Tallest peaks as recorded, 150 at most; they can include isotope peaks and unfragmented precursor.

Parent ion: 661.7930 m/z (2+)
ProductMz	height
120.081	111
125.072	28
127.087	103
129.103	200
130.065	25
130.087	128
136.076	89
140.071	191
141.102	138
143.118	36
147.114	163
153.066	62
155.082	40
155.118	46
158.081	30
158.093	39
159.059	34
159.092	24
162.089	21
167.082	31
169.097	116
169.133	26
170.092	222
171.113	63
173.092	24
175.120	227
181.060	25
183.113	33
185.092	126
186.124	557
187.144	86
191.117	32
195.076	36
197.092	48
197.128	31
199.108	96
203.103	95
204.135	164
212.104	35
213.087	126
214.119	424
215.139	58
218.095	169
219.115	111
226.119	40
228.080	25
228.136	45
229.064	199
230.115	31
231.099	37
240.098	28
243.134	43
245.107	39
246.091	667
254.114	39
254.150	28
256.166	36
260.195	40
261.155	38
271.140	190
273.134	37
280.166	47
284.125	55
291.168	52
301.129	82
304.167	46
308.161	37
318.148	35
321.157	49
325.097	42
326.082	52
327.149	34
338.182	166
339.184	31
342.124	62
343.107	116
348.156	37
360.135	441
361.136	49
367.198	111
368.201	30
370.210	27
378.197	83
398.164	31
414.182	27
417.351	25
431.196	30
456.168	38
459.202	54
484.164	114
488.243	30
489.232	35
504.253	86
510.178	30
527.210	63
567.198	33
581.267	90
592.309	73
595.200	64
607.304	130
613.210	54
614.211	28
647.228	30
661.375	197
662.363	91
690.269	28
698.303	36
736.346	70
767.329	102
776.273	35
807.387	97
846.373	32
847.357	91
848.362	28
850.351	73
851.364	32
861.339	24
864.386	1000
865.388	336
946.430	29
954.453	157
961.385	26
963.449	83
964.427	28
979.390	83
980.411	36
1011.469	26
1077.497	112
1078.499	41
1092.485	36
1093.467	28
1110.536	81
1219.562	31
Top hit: NMNVPGENEYR, probability 0.99
Molecular formula: C54H83N17O20S | Precursor error: -0.5 ppm | Cleavages seen: 7 of 10 | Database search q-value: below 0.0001 | Taxon: Proteus mirabilis | Precursor neutral mass: 1321.571 Da
Peaks accounted for: 864.386 y7 | 246.091 b2 | 360.135 b3 | 865.388 y7 isotope | 175.120 y1 | 229.064 b2-NH3 | 218.095 a2 | 338.182 y2 | 343.107 b3-NH3 | 1077.497 y9 | 767.329 y6 | 847.357 y7-NH3 | 581.267 y4 | 136.076 imm. Y | 963.449 y8 | 527.210 internal PGENE | 342.124 b3-H2O | 284.125 internal PGE | 459.202 b4 | 361.136 b3 isotope | 321.157 y2-NH3 | 1078.499 y9 isotope | 158.093 y1-NH3 | 846.373 y7-H2O | 339.184 y2 isotope | 946.430 y8-NH3 | 254.150 internal VPG | 690.269 internal PGENEY | 848.362 y7-NH3 isotope | 228.080 b2-H2O
Another precursor seems to contribute: NVGVFAETQSSGK [z=2] - 147.114 y1 | 204.135 y2 | 214.119 b2 | 271.140 b3 | 291.168 y3 | 370.210 b4 | 378.197 y4 | 607.304 y6 | 736.346 y7 | 807.387 y8 | 954.453 y9 | 1110.536 y11

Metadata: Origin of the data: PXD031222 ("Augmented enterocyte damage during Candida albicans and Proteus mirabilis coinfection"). The study covers Candida albicans and Proteus mirabilis HI4320. Sample conditions: strain: HI4320; medium: KBM cell culture medium; treatment: none (unconditioned medium); time: 5 h. The proteins underwent trypsin digestion. For these measurements the instrument was Q Exactive HF.